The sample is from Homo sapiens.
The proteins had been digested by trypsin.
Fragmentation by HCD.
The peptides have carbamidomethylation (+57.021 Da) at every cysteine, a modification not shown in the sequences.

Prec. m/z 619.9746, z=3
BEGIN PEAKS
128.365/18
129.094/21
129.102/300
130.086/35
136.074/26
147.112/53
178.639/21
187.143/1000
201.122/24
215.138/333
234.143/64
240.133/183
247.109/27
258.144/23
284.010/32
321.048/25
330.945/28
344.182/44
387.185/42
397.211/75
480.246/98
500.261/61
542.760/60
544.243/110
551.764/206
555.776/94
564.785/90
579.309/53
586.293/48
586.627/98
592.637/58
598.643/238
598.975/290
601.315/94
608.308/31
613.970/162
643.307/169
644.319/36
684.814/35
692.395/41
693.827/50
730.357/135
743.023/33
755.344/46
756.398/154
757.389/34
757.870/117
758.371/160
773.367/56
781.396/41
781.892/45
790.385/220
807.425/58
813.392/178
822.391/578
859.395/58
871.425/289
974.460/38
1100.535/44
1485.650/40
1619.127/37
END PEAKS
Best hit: TLEKEEEKDLVM[Oxidation]YSK, very high
Modifications: oxidation on M12
Elemental formula: C80H132N18O30S
Explained intensity: 87%
Backbone bonds with an ion: 14 of 14
Protein's organism: Homo sapiens
Precursor neutral mass: 1856.902 Da
Order not shown by the fragments: none
Labelled peaks: y1 at 147.11 | y2 at 234.14 | y3 at 397.21 | y4 at 544.24 | y5 at 643.31 | y6 at 756.40 | y7 at 871.43 | y8^2+ at 500.26 | y9^2+ at 564.79 | y11^2+ at 693.83 | y12^2+ at 757.87 | y13^2+ at 822.39 | y14^3+ at 586.29 | b2 at 215.14 | b3 at 344.18 | b5 at 601.32 | b6 at 730.36 | b7 at 859.40 | b9^2+ at 551.76 | b10^2+ at 608.31 | y1-H2O at 129.10 | y1-NH3 at 130.09 | y4-CH4SO at 480.25 | y5-CH4SO at 579.31 | y6-CH4SO at 692.40 | y7-CH4SO at 807.43 | y9-H2O^2+ at 555.78 | y11-H2O^2+ at 684.81 | y13-H2O^2+ at 813.39 | b9-H2O^2+ at 542.76 | a2 at 187.14 | parent-CH4SO^3+ at 598.64 | parent-H2O^3+ at 613.97 | internal-EK-H2O at 240.13 | internal-VM[Oxidation] at 247.11 | internal-EK at 258.14 | internal-EKE at 387.19 | imm. Y at 136.07 | y14^3+ M+1 at 586.63 | parent-CH4SO^3+ M+1 at 598.98 | y12^2+ M+1 at 758.37